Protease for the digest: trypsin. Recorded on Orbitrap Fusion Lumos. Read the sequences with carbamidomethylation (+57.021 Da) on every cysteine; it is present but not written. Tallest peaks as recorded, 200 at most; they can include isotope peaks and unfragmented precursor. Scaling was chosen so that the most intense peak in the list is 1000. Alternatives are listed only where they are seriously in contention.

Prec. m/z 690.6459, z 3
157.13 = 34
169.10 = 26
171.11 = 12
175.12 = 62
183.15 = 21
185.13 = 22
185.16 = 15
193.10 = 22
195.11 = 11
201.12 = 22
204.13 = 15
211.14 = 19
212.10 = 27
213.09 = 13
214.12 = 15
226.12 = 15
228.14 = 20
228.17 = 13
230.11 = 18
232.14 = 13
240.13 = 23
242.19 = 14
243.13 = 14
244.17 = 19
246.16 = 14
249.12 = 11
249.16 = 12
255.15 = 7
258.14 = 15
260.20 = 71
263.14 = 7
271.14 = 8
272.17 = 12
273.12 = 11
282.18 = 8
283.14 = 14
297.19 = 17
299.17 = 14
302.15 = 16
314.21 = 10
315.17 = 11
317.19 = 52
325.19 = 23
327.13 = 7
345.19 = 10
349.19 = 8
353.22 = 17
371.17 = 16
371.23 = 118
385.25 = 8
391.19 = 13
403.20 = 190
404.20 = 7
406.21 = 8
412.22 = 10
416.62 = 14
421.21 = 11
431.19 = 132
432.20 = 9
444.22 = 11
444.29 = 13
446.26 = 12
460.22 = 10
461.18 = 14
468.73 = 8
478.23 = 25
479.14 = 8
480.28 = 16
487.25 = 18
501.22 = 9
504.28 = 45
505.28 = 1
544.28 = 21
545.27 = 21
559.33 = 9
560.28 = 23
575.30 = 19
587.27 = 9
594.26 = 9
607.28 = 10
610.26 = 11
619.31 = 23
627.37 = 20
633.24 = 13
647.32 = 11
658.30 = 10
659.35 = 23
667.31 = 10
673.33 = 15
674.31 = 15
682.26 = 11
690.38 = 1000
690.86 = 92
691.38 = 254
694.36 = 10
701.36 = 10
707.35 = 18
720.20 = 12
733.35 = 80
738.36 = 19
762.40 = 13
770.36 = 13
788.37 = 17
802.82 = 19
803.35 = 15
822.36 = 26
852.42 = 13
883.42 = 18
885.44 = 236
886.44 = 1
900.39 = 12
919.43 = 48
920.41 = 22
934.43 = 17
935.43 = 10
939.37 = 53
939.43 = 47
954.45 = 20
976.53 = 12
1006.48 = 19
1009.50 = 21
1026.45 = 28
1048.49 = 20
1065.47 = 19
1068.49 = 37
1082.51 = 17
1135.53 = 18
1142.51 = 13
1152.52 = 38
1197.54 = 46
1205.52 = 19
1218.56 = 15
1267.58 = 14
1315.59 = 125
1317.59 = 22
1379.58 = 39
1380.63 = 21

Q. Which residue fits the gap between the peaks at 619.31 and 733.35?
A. Gap of 114.04 observed, consistent with residue mass 114.04 for asparagine (N).

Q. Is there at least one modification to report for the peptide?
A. The answer is yes: oxidation on M9.

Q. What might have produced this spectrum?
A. NVGYKEPSM[+15.9949]EWNDITDR
ID confidence: 99%
Could also be: -

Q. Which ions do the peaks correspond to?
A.
m/z 175.12: y(1)
m/z 214.12: b(2)
m/z 271.14: b(3)
m/z 273.12: y(2)-NH3
m/z 391.19: y(3)
m/z 460.22: y(7)^2
m/z 487.25: y(4)-NH3
m/z 504.28: y(4)
m/z 505.28: y(4) iso1
m/z 544.28: b(5)-H2O
m/z 545.27: b(5)-NH3
m/z 619.31: y(5)
m/z 673.33: b(6)-H2O
m/z 674.31: b(6)-NH3
m/z 733.35: y(6)
m/z 900.39: y(14)^2
m/z 919.43: y(7)
m/z 920.41: y(15)-NH3^2
m/z 1048.49: y(8)
m/z 1315.59: y(11)-CH4SO
m/z 1379.58: y(11)